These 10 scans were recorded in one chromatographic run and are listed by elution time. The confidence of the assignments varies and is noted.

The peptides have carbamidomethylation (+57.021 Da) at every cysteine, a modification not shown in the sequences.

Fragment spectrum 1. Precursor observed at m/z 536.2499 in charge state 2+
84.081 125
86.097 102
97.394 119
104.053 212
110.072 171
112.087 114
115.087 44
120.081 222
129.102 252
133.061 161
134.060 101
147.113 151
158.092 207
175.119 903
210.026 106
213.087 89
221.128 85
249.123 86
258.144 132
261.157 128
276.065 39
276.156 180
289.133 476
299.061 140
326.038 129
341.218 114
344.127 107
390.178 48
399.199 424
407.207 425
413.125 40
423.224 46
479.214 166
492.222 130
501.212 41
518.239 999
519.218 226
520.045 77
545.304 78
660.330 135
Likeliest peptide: none found

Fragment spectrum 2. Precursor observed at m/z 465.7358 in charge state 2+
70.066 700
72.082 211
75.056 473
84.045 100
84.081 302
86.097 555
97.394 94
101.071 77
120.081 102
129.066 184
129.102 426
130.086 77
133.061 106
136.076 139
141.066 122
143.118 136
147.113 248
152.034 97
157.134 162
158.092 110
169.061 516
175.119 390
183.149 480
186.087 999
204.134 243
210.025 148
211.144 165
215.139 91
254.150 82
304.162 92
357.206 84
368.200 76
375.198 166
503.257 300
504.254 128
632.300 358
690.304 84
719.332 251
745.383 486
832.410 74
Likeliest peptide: GQLEQAER, secure
Formula: C37H63N13O15
Monoisotopic mass: 929.4567 Da
Precursor mass error: +0.4 ppm
Share of listed intensity explained: 43%
Protein: Myosin heavy chain (PLOB_00043464, A0ABN8PK59)
Residues: 1678-1685
Fragment matches: imm E-H2O 84.045 | imm L/I 86.097 | imm Q 101.071 | a2+ 158.092 | b2-NH3+ 169.061 | y1+ 175.119 | b2+ 186.087 | y2+ 304.162 | y3+ 375.198 | y4+ 503.257 | y5+ 632.300 | y6+ 745.383

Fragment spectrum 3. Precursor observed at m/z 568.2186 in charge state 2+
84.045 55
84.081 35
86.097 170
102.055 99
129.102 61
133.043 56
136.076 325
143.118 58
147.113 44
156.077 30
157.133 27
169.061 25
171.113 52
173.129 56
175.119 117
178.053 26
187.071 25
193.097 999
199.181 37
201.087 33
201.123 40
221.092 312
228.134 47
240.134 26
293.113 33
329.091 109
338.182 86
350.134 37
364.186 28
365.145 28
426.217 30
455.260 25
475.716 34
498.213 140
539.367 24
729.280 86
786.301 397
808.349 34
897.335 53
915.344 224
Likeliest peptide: GYEGCACYR, probable
Formula: C46H66N14O16S2
Monoisotopic mass: 1134.4223 Da
Precursor mass error: +0.3 ppm
Share of listed intensity explained: 75%
Protein: Uncharacterized protein (PLOB_00047237, A0ABN8PV23)
Residues: 32-40
Fragment matches: imm E-H2O 84.045 | imm E 102.055 | imm C(cam) 133.043 | imm Y 136.076 | internal EG-H2O 169.061 | y1+ 175.119 | internal EG 187.071 | a2+ 193.097 | b2+ 221.092 | internal YE 293.113 | y2+ 338.182 | b3+ 350.134 | y5++ 365.145 | y3+ 498.213 | y5+ 729.280 | y6+ 786.301 | y7-H2O+ 897.335 | y7+ 915.344

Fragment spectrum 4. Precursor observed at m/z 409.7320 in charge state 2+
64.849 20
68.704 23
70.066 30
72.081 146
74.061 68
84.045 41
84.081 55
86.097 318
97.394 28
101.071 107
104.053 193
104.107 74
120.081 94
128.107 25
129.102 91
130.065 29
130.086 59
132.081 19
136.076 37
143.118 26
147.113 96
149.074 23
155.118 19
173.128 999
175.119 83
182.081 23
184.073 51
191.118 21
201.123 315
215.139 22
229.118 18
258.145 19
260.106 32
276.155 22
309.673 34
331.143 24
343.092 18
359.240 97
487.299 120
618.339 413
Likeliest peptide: TVMQALR, uncertain
Fragment matches: imm V 72.081 | a1+ 74.061 | imm Q-NH3 84.045 | imm L/I 86.097 | imm Q 101.071 | imm M 104.053 | a2+ 173.128 | y1+ 175.119 | b2+ 201.123 | internal MQ 260.106 | y5++ 309.673 | internal MQA 331.143 | y3+ 359.240 | y4+ 487.299 | y5+ 618.339

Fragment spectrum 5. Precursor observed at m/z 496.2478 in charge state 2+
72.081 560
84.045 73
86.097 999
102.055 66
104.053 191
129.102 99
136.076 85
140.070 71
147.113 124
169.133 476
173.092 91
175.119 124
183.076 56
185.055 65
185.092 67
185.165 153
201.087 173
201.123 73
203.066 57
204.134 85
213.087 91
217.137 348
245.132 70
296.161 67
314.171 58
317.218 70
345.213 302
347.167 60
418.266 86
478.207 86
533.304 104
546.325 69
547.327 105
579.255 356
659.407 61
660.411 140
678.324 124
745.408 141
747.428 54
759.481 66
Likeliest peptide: EALVTMGDR, probable
Formula: C40H70N12O15S
Monoisotopic mass: 990.4804 Da
Precursor mass error: +0.6 ppm
Share of listed intensity explained: 51%
Protein: EF-hand domain-containing protein (PLOB_00019429, A0ABN8RG49)
Fragment matches: imm V 72.081 | imm E-H2O 84.045 | imm L/I 86.097 | a1+ 102.055 | imm M 104.053 | a2+ 173.092 | y1+ 175.119 | b2-H2O+ 183.076 | b2+ 201.087 | internal VT 201.123 | b3-H2O+ 296.161 | b3+ 314.171 | y3+ 347.167 | y4+ 478.207 | y5+ 579.255 | y6+ 678.324

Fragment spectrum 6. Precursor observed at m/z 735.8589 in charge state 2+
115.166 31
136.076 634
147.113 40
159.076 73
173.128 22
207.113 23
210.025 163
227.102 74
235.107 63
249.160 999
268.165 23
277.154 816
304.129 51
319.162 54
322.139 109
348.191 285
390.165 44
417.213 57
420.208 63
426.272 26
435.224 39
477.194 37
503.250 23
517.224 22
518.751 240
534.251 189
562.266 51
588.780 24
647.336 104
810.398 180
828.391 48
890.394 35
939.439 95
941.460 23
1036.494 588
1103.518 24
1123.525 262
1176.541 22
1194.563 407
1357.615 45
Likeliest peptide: not identified

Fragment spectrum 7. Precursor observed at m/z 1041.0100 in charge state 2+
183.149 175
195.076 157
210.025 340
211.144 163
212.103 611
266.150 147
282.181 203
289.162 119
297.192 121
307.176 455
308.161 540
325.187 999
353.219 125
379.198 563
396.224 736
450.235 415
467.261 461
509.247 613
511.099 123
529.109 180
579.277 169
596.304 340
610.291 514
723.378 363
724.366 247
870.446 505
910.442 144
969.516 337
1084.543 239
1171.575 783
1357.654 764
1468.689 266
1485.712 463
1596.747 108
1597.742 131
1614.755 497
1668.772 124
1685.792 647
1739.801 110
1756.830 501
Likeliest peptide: no peptide assigned

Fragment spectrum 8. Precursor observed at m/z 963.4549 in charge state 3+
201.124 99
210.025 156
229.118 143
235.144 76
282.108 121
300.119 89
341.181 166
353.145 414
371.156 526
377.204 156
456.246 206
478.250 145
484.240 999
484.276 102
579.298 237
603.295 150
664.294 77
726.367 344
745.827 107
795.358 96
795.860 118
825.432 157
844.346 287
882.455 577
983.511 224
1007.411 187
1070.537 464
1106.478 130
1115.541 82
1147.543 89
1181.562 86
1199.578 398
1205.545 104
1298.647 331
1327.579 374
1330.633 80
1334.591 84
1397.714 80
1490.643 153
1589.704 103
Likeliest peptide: unidentified

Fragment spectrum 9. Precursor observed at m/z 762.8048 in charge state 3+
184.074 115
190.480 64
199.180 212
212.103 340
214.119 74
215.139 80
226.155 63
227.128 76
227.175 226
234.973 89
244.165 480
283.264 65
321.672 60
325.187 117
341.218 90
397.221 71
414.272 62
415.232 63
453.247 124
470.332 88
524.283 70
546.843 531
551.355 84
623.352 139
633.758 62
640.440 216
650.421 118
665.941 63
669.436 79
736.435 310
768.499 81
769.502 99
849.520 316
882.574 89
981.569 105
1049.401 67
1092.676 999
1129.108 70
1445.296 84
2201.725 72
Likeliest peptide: not identified

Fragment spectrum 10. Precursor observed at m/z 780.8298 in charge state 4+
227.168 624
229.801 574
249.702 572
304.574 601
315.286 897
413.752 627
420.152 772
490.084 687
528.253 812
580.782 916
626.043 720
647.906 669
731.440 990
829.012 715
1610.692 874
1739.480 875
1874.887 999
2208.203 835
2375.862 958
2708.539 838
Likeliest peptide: none found

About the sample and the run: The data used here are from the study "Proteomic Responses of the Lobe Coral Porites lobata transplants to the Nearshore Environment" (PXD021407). Biological source: Porites lobata. Sample conditions: material: coral fragment; extract: host S9 post-mitochondrial protein fraction, tryptic digest. Enzymatic digestion was performed using trypsin. Acquisition: HCD on Q Exactive.